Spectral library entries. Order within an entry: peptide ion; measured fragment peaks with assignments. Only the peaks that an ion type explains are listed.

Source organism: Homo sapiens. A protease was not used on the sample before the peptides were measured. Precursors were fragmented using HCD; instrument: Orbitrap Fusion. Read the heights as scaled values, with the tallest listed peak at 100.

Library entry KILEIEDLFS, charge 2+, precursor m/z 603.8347
> mz=120.081 int=100 F immonium
> mz=954.551 int=75 b8
> mz=841.467 int=37 b7
> mz=551.314 int=29 b9^2
> mz=253.118 int=25 y2
> mz=86.096 int=23 L/I immonium
> mz=594.830 int=18 parent-18^2
> mz=597.398 int=15 b5
> mz=1101.619 int=13 b9
> mz=106.050 int=9 y1
> mz=484.313 int=9 b4
> mz=477.780 int=8 b8^2
> mz=243.134 int=7 int LE
> mz=358.161 int=6 int IED
> mz=926.556 int=6 a8
> mz=355.270 int=6 b3
> mz=610.273 int=5 y5
> mz=726.441 int=5 b6
> mz=245.077 int=4 int ED
> mz=235.108 int=4 y2-18
> mz=215.139 int=4 int LE-28
> mz=569.403 int=3 a5
> mz=723.360 int=3 y6
> mz=936.541 int=3 b8-18
> mz=356.218 int=3 int ILE
> mz=214.191 int=3 a2
> mz=823.457 int=3 b7-18
> mz=487.205 int=3 int EIED
> mz=233.165 int=3 int LF-28
> mz=327.276 int=3 a3
> mz=227.176 int=2 int IL
> mz=102.055 int=2 E immonium
> mz=242.186 int=2 b2
> mz=261.159 int=2 int LF
> mz=337.259 int=2 b3-18
> mz=852.398 int=2 y7
> mz=199.180 int=2 int IL-28
> mz=466.302 int=2 b4-18
> mz=471.245 int=2 int IEDL
> mz=229.118 int=2 int DL
> mz=224.176 int=2 b2-18
> mz=505.230 int=2 int EDLF
> mz=201.123 int=2 int DL-28
> mz=227.066 int=2 int ED-18
Chance of being right: 99%

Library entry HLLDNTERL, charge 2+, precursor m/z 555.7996
> mz=110.072 int=100 H immonium
> mz=860.454 int=85 y7
> mz=223.157 int=49 a2
> mz=251.152 int=44 b2
> mz=973.539 int=38 y8
> mz=747.369 int=34 y6
> mz=632.342 int=22 y5
> mz=86.097 int=21 L/I immonium
> mz=346.226 int=10 b3-18
> mz=546.798 int=6 parent-18^2
> mz=288.205 int=5 y2
> mz=271.178 int=5 y2-17
> mz=479.265 int=4 b4
> mz=199.182 int=3 int LL-28
> mz=843.428 int=3 y7-17
> mz=364.238 int=3 b3
> mz=102.055 int=3 E immonium
> mz=84.045 int=2 E-18 immonium
> mz=842.445 int=2 y7-18
> mz=229.120 int=2 int LD
> mz=490.255 int=2 b8^2
> mz=112.087 int=2 R-17 immonium
> mz=730.345 int=2 y6-17
> mz=729.359 int=2 y6-18
> mz=231.099 int=2 int TE
> mz=518.297 int=2 y4
> mz=230.079 int=2 int DN
> mz=201.125 int=2 int LD-28
> mz=313.117 int=2 int DNT-18
> mz=87.056 int=2 N immonium
> mz=132.103 int=2 y1
> mz=615.313 int=1 y5-17
> mz=216.099 int=1 int NT
> mz=198.088 int=1 int NT-18
> mz=331.127 int=1 int DNT
> mz=227.176 int=1 int LL
> mz=676.343 int=1 b6-18
> mz=188.104 int=1 int NT-28
> mz=955.525 int=1 y8-18
Chance of being right: 99%